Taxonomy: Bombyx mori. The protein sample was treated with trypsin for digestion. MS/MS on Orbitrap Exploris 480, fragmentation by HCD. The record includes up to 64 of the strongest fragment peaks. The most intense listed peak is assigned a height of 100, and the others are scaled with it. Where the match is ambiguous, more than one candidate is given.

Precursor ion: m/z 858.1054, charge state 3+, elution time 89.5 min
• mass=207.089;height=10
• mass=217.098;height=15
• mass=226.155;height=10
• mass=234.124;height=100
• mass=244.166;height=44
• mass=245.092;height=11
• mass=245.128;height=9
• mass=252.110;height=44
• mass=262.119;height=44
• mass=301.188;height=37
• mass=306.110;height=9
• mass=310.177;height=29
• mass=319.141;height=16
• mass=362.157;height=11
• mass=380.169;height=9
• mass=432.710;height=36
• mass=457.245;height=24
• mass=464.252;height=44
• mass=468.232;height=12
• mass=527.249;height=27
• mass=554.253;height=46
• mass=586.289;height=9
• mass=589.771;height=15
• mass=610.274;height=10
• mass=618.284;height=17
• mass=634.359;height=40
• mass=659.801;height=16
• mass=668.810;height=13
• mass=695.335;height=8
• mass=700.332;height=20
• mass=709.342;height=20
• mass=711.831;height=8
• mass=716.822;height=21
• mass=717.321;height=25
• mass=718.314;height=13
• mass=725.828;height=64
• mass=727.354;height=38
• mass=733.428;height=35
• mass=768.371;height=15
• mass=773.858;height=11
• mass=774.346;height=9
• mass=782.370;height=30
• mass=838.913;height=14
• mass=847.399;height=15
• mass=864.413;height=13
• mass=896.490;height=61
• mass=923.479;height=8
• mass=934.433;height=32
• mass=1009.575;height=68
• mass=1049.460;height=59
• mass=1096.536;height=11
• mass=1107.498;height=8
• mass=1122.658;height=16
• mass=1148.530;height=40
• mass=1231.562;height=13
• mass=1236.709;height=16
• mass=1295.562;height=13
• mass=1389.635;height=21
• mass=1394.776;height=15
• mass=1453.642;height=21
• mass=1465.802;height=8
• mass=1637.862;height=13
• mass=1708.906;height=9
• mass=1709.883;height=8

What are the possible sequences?
HNQFTVHAGDAGTNILYVGIYGPK (prob. 99%)

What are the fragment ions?
226.16 y2-18, 244.17 y2, 252.11 b2, 301.19 y3, 362.16 b3-18, 380.17 b3, 432.71 b7^2, 464.25 y4, 468.23 b8^2, 554.25 b10^2, 589.77 b11^2, 610.27 b5-18, 618.28 b12^2, 634.36 y6, 659.80 b13-18^2, 668.81 b13^2, 709.34 b6-18, 716.82 b14-18^2, 717.32 b14-17^2, 725.83 b14^2, 727.35 b6, 733.43 y7, 773.86 b15-17^2, 782.37 b15^2, 838.91 b16^2, 864.41 b7, 896.49 y8, 923.48 y18^2, 1009.58 y9, 1107.50 b10, 1122.66 y10, 1236.71 y11, 1394.78 y13, 1465.80 y14, 1637.86 y16, 1708.91 y17

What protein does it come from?
Filamin-A (A0A8R2R4G3), residues 852 to 875; it is shared, with other genes numbering 4.

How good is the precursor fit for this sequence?
The mass error is +2.9 ppm, as the calculated m/z is 858.1030.

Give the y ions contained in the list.
y2, y3, y4, y6, y7, y8, y9, y10, y11, y13, y14, y16, y17 and y18.